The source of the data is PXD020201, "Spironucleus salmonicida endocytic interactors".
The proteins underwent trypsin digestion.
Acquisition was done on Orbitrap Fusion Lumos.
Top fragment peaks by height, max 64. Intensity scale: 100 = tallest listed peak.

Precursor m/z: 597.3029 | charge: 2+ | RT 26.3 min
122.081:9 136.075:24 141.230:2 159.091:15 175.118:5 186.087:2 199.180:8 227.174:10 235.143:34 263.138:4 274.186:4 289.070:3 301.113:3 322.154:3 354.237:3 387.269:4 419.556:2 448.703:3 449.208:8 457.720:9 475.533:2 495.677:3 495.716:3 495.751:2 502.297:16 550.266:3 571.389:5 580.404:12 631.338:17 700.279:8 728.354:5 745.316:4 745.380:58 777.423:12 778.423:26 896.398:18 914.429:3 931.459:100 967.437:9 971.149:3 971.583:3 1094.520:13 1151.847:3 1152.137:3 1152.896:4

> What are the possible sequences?
VYWNEDIVR (prob. 0.99)

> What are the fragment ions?
175.118 -> y1; 274.186 -> y2; 387.269 -> y3; 502.297 -> y4; 631.338 -> y5; 745.380 -> y6; 931.459 -> y7; 1094.520 -> y8; 263.138 -> b2; 728.354 -> y6-NH3; 914.429 -> y7-NH3; 457.720 -> y7-NH3++; 235.143 -> a2; 136.075 -> immonium Y; 159.091 -> immonium W

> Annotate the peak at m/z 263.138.
It is b2 at m/z 263.138: the first 2 residues (VY), charge 1+.

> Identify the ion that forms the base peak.
You are looking at y7 at m/z 931.459, which corresponds to the last 7 residues (WNEDIVR), charge 1+.